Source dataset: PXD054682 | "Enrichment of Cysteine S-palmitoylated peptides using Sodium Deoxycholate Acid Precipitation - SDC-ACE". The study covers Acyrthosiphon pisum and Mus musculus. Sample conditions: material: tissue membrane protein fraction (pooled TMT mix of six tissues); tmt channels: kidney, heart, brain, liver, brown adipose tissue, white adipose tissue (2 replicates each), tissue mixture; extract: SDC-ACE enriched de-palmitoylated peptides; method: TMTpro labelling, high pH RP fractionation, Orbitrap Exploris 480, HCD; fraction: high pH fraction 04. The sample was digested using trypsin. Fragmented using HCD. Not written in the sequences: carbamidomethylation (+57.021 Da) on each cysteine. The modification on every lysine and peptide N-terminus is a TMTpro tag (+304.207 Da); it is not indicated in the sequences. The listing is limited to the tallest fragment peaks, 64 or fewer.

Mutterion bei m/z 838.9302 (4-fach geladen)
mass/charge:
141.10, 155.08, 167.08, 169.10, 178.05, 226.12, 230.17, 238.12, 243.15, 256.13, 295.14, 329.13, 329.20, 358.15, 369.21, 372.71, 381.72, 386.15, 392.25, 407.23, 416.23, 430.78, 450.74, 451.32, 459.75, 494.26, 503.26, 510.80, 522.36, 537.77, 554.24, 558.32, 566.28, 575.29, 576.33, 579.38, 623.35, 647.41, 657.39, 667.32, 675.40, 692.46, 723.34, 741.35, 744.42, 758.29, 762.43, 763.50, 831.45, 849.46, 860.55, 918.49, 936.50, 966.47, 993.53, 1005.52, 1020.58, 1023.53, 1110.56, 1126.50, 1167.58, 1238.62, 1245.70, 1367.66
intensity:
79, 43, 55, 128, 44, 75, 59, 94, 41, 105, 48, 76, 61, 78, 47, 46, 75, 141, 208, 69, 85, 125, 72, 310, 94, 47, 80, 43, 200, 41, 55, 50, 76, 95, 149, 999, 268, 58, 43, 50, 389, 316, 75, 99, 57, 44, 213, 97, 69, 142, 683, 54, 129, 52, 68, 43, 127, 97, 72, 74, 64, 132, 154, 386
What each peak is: 141.10: internal-PA-CO, 155.08: internal-PG, 169.10: internal-PA, 226.12: internal-PGA, 238.12: internal-PSA-H2O, 256.13: internal-PSA, 329.13: internal-ACP, 369.21: internal-PSAL, 386.15: internal-PGAC, 392.25: b1, 430.78: y6++, 451.32: y1, 510.80: y7++, 522.36: y2, 554.24: internal-PGACPA, 558.32: b3-H2O, 576.33: b3, 579.38: y3, 623.35: y10++, 647.41: a4, 657.39: b4-H2O, 675.40: b4, 692.46: y4, 744.42: b5-H2O, 762.43: b5, 763.50: y5, 831.45: b6-H2O, 849.46: b6, 860.55: y6, 918.49: b7-H2O, 936.50: b7, 993.53: y20++, 1005.52: b8-H2O, 1020.58: y7, 1023.53: b8, 1110.56: b9, 1167.58: b10, 1238.62: b11, 1245.70: y10, 1367.66: b12
Sequence: SPSVSSSSSGAEPSALGGGGGSPGACPALGAK 99%
Mods: only the fixed ones; Elemental formula: C127[13C]14H232N36[15N]4O51S; Precursor error: +1.6 ppm; Intensity explained: 81%; Bond coverage: 19 of 31; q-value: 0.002; Protein match: Reticulon-3 (Rtn3, Q9ES97); Residues: 10-41; Neutral mass: 3351.692 Da; Termini: one end was not made by the enzyme